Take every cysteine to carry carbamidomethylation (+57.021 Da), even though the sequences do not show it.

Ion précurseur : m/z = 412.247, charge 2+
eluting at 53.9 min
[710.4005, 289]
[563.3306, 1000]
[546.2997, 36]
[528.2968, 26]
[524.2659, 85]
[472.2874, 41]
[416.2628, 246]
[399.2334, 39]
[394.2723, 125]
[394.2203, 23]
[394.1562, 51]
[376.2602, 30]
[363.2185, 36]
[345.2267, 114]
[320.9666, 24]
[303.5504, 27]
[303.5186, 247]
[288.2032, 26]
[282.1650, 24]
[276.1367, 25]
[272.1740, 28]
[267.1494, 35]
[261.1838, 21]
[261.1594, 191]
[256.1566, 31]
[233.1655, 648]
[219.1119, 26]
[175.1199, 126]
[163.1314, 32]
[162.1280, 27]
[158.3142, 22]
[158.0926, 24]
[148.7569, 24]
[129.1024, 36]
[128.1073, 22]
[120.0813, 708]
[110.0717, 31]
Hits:
1. LFFAGLR: almost certain
Formula: C41H62N10O8
Matched intensity: 77%
Bond coverage: 6 of 6
Observed mass: 822.479 Da
Ions assigned: 120.0813 imm. F, 158.0926 y1-NH3, 175.1199 y1, 219.1119 int(FA), 233.1655 a2, 261.1594 b2, 276.1367 int(FAG), 282.1650 y5++, 288.2032 y2, 345.2267 y3, 399.2334 y4-NH3, 416.2628 y4, 546.2997 y5-NH3, 563.3306 y5, 710.4005 y6

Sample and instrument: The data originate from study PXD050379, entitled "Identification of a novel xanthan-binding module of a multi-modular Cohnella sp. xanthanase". Organism of origin: Cohnella sp. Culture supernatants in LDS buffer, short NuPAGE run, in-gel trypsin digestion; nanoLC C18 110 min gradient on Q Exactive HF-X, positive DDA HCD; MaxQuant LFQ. Recorded for this sample: strain: 56 VKM B-36720; genome: JAZDQE000000000; material: culture supernatant (secretome); extract: in-gel tryptic digest. Peptides were generated by digestion with trypsin. Fragmentation used: HCD.